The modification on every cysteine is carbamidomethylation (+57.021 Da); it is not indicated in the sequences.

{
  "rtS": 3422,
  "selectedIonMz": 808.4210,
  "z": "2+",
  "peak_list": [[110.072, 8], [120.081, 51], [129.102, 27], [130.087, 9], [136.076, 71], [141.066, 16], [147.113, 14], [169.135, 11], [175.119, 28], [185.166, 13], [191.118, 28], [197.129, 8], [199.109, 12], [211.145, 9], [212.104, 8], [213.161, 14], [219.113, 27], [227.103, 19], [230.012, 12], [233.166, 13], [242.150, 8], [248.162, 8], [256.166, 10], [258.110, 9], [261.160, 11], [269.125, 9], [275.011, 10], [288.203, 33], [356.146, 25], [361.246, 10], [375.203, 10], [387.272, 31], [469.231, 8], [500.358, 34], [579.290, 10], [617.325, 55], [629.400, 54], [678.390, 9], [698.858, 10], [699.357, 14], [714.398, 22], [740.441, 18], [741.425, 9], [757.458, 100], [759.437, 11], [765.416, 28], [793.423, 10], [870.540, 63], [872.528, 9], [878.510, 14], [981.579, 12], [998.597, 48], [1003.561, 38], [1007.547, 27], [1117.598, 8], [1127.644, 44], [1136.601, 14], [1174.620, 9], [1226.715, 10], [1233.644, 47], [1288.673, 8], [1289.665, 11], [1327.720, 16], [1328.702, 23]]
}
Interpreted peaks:
175.119 y1
212.104 b2-18
288.203 y2
387.272 y3
500.358 y4
629.400 y5
757.458 y6
870.540 y7
981.579 y8-17
998.597 y8
1127.644 y9
1226.715 y10
Peptide candidates:
1. TQCVEQIQELVLR - 0.90
Modifications: only the fixed ones | Chemical formula: C68H118N20O23S | Calculated monoisotopic mass: 1614.8399 Da | Neutral mass: 1614.827 Da

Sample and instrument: The sample under study is from Homo sapiens. Peptides were fragmented with HCD.